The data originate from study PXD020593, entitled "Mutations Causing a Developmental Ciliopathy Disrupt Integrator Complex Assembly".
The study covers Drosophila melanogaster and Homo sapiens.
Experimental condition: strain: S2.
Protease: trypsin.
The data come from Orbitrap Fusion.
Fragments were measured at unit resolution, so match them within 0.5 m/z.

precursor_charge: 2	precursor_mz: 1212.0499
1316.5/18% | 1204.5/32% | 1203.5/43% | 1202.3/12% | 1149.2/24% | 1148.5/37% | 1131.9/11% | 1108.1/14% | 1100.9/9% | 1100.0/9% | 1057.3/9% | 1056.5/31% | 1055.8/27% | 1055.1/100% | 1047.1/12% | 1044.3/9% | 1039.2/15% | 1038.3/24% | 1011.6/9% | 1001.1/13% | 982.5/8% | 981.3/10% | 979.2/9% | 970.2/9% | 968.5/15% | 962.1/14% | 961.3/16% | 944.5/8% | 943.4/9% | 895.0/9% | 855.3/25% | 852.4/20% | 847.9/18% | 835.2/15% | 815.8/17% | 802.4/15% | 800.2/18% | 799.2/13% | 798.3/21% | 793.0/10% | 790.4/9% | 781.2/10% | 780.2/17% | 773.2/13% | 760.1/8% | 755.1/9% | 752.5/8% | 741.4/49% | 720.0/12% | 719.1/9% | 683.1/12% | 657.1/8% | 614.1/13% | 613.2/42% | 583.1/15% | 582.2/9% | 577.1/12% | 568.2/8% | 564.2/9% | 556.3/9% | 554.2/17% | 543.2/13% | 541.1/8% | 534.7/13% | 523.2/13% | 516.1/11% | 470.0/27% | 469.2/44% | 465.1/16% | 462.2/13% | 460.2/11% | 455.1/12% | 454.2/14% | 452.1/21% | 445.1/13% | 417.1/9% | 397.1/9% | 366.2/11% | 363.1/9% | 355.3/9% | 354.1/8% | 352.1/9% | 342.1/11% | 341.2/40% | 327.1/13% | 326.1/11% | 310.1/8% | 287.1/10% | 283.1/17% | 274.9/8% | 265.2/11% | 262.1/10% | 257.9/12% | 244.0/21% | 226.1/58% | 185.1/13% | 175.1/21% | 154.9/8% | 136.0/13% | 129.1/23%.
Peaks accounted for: 136.0: imm(Y), 175.1: y1, 226.1: b2, 265.2: b3-H2O, 283.1: b3, 326.1: a4, 354.1: b4, 445.1: y3-NH3, 452.1: b5-NH3, 462.2: y3, 469.2: b5, 564.2: b6-H2O, 582.2: b6, 798.3: b8, 799.2: b8 M+1, 943.4: b9-H2O, 961.3: b9, 981.3: y7, 1038.3: y8, 1039.2: y8 M+1, 1203.5: p-H2O²⁺
Potential peptides:
* KPGADITDYFNYGFNEETWR (almost certain)
Chemical formula: C111H151N27O35
Theoretical neutral mass: 2422.0866 Da
Share of listed intensity explained: 24%
Bond coverage: 11 of 19
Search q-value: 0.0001
Source protein: Factor interacting with poly(A) polymerase 1 (Fip1, Q9VN31)
Organism: Drosophila melanogaster
Observed mass: 2422.085 Da